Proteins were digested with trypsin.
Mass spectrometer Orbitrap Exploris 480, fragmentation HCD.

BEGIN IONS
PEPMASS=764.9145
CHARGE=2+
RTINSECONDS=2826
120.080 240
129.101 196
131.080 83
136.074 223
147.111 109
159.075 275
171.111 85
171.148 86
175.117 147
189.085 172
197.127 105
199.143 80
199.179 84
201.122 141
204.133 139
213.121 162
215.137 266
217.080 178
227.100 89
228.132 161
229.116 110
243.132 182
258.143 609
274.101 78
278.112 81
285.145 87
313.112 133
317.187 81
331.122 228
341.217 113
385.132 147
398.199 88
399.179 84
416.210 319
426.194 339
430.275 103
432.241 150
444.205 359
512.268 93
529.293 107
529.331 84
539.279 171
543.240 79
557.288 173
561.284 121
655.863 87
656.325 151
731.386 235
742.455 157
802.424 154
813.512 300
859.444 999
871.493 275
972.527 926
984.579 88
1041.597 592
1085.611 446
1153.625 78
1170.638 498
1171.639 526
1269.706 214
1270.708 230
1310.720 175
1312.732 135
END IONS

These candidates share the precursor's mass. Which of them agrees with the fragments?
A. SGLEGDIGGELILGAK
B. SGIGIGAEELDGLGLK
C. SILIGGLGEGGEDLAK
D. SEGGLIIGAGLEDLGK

D; SEGGLIIGAGLEDLGK. Matched fragment ions of the b and y series: 4 for A, 2 for B, 2 for C and 15 for D.

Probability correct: 99%
Fragment annotation:
y1-H2O	129.101
y1	147.111
a2	189.085
y2	204.133
b2	217.080
int(GGL)	228.132
b3	274.101
b4-H2O	313.112
b4	331.122
int(GGLI)	341.217
a5	416.210
b5-H2O	426.194
y4	432.241
b5	444.205
a6	529.293
b6-H2O	539.279
b6	557.288
y5	561.284
y7	731.386
y8	802.424
y9	859.444
y10	972.527
y11	1085.611
y14	1312.732